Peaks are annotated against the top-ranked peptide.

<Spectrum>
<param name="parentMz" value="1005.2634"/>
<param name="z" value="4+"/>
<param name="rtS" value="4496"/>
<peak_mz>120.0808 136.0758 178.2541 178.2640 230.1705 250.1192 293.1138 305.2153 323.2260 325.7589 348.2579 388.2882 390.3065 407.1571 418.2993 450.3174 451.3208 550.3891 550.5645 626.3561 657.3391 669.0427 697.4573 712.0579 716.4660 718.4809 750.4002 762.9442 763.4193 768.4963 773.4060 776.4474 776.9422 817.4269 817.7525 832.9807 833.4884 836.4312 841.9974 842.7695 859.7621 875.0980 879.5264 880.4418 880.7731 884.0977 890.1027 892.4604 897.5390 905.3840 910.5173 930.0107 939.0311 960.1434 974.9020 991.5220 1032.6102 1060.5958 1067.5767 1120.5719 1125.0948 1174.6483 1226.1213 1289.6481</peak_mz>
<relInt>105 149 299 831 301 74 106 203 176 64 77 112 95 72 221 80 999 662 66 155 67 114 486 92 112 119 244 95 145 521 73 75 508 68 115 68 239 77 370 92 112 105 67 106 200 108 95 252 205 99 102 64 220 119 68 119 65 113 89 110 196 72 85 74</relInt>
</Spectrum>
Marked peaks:
y1	451.32
y2	550.39
y3	697.46
y4	768.50
y5	897.54
y6	1060.60
y7	1174.65
b1	418.30
b4	763.42
b5	892.46
b6	991.52
b7	1120.57
b8 2+	776.94
b9 2+	833.49
y5-H2O	879.53
a1	390.31
int YE	293.11
int NYE	407.16
F immonium	120.08
Y immonium	136.08
tag ion	305.22
Putative peptide: [+304.2071]-LTEDEVEK[+304.2071]LM[+15.9949]AGQEDSNGC[+57.0215]INYEAFVK[+304.2071]
Chance of being right: 0.99
Mods: a TMTpro tag on the N-terminus, a TMTpro tag on K8, oxidation on M10, carbamidomethylation on C19 and a TMTpro tag on K27
Molecular formula: C155[13C]21H280N36[15N]6O59S2
Error: +1.9 ppm
Intensity explained: 48%
Backbone bonds with an ion: 14 of 26
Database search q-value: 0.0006
Source protein: Myosin light chain 3 (Myl3, P09542)
Measured neutral mass: 4017.024 Da
Residues whose order the peaks leave open: T2-D4, M10-I20

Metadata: The sample analysed here came from Mus musculus. Sample details: material: heart. Proteolysis was carried out with trypsin. Fragmentation: HCD; instrument: Orbitrap Fusion Lumos.